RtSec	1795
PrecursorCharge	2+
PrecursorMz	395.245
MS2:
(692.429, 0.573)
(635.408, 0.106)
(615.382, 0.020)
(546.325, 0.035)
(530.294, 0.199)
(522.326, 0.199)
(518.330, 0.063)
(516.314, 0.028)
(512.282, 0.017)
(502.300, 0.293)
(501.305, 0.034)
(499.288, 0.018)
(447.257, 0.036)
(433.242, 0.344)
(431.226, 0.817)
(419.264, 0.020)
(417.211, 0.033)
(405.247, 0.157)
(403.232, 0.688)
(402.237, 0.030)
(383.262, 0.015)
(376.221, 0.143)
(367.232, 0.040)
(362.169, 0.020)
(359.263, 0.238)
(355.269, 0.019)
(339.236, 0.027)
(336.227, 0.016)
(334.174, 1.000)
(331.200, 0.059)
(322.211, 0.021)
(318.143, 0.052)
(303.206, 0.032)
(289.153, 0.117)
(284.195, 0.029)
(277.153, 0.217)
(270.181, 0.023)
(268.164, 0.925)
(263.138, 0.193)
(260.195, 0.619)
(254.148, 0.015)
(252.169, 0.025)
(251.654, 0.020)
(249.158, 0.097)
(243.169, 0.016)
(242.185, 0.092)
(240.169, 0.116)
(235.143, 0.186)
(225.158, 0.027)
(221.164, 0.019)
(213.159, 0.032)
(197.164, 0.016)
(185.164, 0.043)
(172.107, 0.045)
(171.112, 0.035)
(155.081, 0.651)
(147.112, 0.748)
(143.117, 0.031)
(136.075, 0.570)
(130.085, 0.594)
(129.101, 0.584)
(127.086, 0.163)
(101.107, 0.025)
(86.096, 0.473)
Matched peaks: 147.11 [y1 +K]; 260.20 [y2 +L]; 359.26 [y3 +V]; 522.33 [y4 +Y]; 635.41 [y5 +L]; 692.43 [y6 +G]; 155.08 [b2 +PG]; 268.16 [b3 +L]; 431.23 [b4 +Y]; 530.29 [b5 +V]; 129.10 [y1-H2O]; 130.09 [y1-NH3]; 242.19 [y2-H2O]; 243.17 [y2-NH3]; 512.28 [b5-H2O]; 127.09 [a2]; 240.17 [a3]; 403.23 [a4]; 502.30 [a5]; 143.12 [int(GL-CO)]; 171.11 [int(GL)]; 185.16 [int(VL-CO)]; 213.16 [int(VL)]; 235.14 [int(YV-CO)]; 249.16 [int(LY-CO)]; 263.14 [int(YV)]; 277.15 [int(LY)]; 334.17 [int(GLY)]; 376.22 [int(LYV)]; 433.24 [int(GLYV)]; 86.10 [imm L/I]; 101.11 [imm K]; 136.08 [imm Y]
ID: PGLYVLK, 0.99
PTMs: none | Calculated mass: 788.4796 Da | Matched intensity: 91% | Bond coverage: 6 of 6 | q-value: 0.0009 | Protein match: Uncharacterized protein (Fjoh_2533, A5FGV6) | Residues: 13-19 | Organism: Flavobacterium johnsoniae | Measured neutral mass: 788.475 Da | Stretches of unproven order: none

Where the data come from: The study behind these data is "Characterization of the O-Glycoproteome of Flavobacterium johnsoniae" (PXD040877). The sample analysed here came from Flavobacterium johnsoniae UW101. Conditions of this sample: strain: UW101; material: soluble fraction; extract: SDS-PAGE gel bands, trypsin digest. The protease here was trypsin. Measured on Orbitrap Fusion Lumos.